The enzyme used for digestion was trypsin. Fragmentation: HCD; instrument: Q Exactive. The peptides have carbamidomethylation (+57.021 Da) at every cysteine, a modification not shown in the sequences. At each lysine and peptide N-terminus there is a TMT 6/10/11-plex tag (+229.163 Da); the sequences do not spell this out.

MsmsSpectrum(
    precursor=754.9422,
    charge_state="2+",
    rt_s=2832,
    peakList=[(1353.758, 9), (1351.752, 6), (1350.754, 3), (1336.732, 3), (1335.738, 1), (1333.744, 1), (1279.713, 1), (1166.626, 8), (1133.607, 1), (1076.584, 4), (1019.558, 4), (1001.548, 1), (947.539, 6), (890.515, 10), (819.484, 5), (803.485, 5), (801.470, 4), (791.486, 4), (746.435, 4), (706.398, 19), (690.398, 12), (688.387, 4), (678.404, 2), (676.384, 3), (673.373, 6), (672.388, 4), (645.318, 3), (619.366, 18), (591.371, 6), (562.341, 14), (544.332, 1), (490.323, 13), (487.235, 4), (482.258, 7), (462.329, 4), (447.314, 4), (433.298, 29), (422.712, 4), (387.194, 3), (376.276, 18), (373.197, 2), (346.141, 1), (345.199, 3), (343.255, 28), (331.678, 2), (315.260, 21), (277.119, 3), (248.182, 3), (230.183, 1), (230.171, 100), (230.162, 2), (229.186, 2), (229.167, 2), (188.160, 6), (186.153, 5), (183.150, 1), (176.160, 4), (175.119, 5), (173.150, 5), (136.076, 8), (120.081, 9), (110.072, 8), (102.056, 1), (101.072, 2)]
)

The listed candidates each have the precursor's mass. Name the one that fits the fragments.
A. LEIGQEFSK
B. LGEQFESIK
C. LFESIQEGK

C
Matched b and y ions per candidate: 4 for A, 4 for B and 16 for C.

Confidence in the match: high, 99%
Annotated peaks: imm(Q) = 101.072 | imm(E) = 102.056 | imm(F) = 120.081 | intact tag = 230.171 | internal FE = 277.119 | a1 = 315.260 | b1 = 343.255 | y1 = 376.276 | y2 = 433.298 | a2 = 462.329 | b2 = 490.323 | y3-H2O = 544.332 | y3 = 562.341 | a3 = 591.371 | b3 = 619.366 | y4-H2O = 672.388 | y4-NH3 = 673.373 | a4 = 678.404 | b4-H2O = 688.387 | y4 = 690.398 | b4 = 706.398 | a5 = 791.486 | b5-H2O = 801.470 | y5 = 803.485 | b5 = 819.484 | y6 = 890.515 | b6 = 947.539 | y7-H2O = 1001.548 | y7 = 1019.558 | b7 = 1076.584 | b8 = 1133.607 | y8 = 1166.626